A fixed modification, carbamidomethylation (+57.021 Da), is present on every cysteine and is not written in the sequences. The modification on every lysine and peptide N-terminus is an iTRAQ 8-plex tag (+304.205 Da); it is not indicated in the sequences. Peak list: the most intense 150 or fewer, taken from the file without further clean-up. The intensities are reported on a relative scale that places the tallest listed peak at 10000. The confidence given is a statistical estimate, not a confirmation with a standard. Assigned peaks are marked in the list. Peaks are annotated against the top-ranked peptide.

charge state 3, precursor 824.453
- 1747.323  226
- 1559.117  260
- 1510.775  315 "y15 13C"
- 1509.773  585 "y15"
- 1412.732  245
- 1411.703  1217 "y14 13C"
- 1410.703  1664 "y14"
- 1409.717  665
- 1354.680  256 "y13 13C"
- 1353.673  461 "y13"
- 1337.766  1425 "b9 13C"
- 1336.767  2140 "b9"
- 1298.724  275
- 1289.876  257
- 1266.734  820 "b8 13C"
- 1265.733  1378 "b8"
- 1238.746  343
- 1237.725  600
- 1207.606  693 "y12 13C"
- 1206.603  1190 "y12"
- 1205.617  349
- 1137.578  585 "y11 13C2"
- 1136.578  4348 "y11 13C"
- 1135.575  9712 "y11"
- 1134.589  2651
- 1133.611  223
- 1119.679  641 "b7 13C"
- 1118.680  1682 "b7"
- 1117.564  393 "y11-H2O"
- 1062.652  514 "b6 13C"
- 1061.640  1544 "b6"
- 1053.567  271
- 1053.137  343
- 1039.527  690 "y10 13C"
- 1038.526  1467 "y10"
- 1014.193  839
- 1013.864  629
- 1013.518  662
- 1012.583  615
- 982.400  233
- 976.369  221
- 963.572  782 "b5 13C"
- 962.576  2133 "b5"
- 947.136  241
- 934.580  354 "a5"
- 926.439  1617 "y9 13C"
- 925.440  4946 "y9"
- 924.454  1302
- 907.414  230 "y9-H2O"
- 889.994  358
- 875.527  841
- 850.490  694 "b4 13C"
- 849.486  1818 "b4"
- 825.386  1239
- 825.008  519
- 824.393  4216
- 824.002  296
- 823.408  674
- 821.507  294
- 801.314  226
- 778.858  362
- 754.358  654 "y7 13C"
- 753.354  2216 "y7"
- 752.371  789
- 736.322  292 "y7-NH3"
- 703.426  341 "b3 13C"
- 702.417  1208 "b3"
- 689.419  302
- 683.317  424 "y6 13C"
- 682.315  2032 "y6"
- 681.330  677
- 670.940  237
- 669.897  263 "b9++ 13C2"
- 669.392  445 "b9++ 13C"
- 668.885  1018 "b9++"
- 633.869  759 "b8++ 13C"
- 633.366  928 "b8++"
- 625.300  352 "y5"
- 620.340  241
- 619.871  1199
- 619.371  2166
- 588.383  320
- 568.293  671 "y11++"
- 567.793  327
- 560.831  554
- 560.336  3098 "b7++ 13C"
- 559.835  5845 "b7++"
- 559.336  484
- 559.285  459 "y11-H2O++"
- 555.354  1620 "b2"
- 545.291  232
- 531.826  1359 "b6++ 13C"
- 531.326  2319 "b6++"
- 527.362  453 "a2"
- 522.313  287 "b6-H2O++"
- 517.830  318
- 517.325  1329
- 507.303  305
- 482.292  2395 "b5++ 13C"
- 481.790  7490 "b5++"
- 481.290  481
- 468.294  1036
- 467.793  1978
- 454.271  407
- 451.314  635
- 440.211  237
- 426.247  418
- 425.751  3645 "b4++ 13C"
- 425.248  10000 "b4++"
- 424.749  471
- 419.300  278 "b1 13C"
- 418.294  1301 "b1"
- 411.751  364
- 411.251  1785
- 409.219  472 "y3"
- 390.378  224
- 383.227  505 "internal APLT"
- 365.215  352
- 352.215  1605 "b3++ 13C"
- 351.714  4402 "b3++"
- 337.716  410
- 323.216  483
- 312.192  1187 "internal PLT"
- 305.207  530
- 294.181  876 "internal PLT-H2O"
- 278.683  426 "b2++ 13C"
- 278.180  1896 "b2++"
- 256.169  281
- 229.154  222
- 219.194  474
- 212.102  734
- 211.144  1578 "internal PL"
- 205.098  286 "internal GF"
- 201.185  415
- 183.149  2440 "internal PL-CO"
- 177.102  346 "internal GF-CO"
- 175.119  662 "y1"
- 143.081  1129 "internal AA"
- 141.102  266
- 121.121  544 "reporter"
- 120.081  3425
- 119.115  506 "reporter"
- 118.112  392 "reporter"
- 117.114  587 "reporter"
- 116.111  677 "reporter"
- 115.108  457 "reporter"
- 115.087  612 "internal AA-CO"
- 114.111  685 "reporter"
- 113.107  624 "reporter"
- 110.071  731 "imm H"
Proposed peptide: LHFFLVGFAPLTAAGSQ[Deamidated]SFR (probable, 95%)
Modifications: deamidation on Q17 | Cleavages seen: 16 of 19 | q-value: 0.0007 | Neutral mass: 2470.337 Da

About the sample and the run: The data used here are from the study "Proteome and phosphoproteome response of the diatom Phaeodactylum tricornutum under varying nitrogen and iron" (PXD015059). Species of origin: Phaeodactylum tricornutum. Enzyme used for proteolysis: trypsin. Data were collected on LTQ Orbitrap Velos.